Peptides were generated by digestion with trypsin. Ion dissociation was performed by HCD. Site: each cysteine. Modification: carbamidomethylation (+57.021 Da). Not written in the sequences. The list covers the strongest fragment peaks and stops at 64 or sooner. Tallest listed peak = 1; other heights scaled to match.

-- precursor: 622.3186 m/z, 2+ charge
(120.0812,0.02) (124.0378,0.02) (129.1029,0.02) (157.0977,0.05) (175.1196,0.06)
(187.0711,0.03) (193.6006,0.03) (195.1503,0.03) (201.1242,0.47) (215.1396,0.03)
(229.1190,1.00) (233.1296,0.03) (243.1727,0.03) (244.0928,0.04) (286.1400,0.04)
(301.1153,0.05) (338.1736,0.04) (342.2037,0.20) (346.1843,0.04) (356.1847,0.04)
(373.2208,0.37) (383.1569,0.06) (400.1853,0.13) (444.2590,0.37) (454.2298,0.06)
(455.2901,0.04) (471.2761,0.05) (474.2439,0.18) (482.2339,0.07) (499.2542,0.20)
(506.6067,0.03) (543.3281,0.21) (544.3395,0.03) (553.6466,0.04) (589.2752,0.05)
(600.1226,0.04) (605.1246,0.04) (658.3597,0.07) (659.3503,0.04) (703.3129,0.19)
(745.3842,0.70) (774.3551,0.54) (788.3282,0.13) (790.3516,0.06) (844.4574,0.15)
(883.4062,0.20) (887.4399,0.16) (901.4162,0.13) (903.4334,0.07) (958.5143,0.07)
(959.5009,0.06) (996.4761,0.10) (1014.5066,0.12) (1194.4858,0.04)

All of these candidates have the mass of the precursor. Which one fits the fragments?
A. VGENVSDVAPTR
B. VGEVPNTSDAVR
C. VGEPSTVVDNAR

VGENVSDVAPTR, labeled A.

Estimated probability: 99%
Fragment ions:
- 129.1029: a2
- 157.0977: b2
- 175.1196: y1
- 286.1400: b3
- 301.1153: int(GEN)
- 373.2208: y3
- 383.1569: b4-NH3
- 400.1853: b4
- 444.2590: y4
- 482.2339: b5-NH3
- 499.2542: b5
- 543.3281: y5
- 658.3597: y6
- 745.3842: y7
- 844.4574: y8
- 958.5143: y9